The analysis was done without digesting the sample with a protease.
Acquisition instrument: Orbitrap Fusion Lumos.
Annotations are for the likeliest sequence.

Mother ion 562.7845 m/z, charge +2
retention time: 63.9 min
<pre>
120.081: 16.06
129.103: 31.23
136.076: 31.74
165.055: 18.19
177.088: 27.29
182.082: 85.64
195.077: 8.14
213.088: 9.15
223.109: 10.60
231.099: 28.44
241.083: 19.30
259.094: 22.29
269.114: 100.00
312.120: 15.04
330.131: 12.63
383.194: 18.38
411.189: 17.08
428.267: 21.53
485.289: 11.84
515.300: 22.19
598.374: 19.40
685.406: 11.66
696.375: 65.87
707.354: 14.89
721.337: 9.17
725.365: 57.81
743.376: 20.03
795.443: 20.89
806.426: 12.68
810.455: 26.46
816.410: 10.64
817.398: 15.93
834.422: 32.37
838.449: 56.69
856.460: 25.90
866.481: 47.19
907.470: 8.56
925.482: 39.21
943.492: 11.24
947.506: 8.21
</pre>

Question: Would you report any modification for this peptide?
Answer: No modifications to list.

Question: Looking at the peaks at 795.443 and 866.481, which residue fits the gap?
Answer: The residue mass of alanine (A) is 71.037, which matches the gap of 71.038.

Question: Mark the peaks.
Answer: [(182.082, "y1 +Y"), (269.114, "y2 +S"), (696.375, "y5 +KWI"), (795.443, "y6 +V"), (866.481, "y7 +A"), (259.094, "b2 +EE"), (330.131, "b3 +A"), (743.376, "b6 +VKW"), (856.460, "b7 +I"), (943.492, "b8 +S"), (241.083, "b2-H2O"), (312.120, "b3-H2O"), (411.189, "b4-H2O"), (725.365, "b6-H2O"), (838.449, "b7-H2O"), (925.482, "b8-H2O"), (231.099, "a2"), (428.267, "internal KWI"), (485.289, "internal AVKW"), (515.300, "internal KWIS"), (136.076, "imm Y")]

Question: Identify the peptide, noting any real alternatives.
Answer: EEAVKWISY
Confidence in the match: very high, 99%

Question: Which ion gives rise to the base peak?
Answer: The peak at m/z 269.114 is assigned to y2, which represents the last 2 residues (SY), charge 1+.

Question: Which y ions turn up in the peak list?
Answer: y1, y2, y5, y6 and y7.

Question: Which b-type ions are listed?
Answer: b2, b3, b6, b7 and b8.

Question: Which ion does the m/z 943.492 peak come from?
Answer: The peak at m/z 943.492 is b8: the first 8 residues (EEAVKWIS), charge 1+.